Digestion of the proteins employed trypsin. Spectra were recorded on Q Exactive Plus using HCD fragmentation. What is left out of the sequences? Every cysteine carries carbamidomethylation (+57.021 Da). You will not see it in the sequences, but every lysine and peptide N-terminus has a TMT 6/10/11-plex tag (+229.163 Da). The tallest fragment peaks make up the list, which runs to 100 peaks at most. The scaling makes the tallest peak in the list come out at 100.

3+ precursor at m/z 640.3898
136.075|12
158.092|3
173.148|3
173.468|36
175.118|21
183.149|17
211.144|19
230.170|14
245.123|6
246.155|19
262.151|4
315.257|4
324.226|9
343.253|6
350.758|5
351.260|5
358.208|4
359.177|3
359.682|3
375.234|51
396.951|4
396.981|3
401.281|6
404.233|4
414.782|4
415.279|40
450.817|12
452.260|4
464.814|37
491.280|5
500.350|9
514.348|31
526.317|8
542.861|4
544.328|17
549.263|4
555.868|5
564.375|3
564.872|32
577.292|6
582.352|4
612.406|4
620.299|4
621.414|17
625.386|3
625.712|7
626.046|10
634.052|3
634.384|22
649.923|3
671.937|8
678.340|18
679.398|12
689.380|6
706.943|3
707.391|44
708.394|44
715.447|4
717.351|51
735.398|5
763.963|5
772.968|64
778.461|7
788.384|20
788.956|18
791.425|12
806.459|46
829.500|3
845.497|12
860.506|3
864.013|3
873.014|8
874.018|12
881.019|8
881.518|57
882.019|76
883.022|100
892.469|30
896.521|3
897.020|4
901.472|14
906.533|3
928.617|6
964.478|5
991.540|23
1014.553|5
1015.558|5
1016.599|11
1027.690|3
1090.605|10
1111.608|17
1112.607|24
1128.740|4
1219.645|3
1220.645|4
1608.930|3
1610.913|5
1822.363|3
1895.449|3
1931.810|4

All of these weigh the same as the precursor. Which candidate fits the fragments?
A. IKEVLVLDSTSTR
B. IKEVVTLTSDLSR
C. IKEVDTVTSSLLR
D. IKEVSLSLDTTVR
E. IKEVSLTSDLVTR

(B)

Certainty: 99%
Explained peaks: b10++ at 772.968, y3+ at 375.234, b3++ at 415.279, b4++ at 464.814, b6++ at 564.872, b5++ at 514.348, y8+ at 892.469, y9+ at 991.540, prec-H2O+++ at 634.384, y1+ at 175.118, y12++ at 788.956, y6+ at 678.340, b7++ at 621.414, cleaved tag at 230.170, y7+ at 791.425, y10+ at 1090.605, b8++ at 671.937, b12++ at 873.014, y2-NH3+ at 245.123, b4+ at 928.617, b1+ at 343.253, y5+ at 577.292, b2++ at 350.758, b6-H2O++ at 555.868, b10-H2O++ at 763.963, b9++ at 715.447, b7-H2O++ at 612.406, a1+ at 315.257, y11+ iso1 at 1220.645, y3-NH3+ at 358.208, b6+ at 1128.740, y2+ at 262.151, b9-NH3++ at 706.943, y1-NH3+ at 158.092, b12-H2O++ at 864.013, b11++ at 829.500, b5+ at 1027.690, y11+ at 1219.645
Likely co-fragmented peptide: GGLSYVPLIAPATSDAR, charge 3, m/z 639.69; its peaks: y2+ at 246.155, b4+ at 544.328, y5+ at 549.263, y6+ at 620.299, b5+ at 707.391, y7+ at 717.351, y8+ at 788.384, b6+ at 806.459, y9+ at 901.472, y10+ at 1014.553, b8+ at 1016.599, y11+ at 1111.608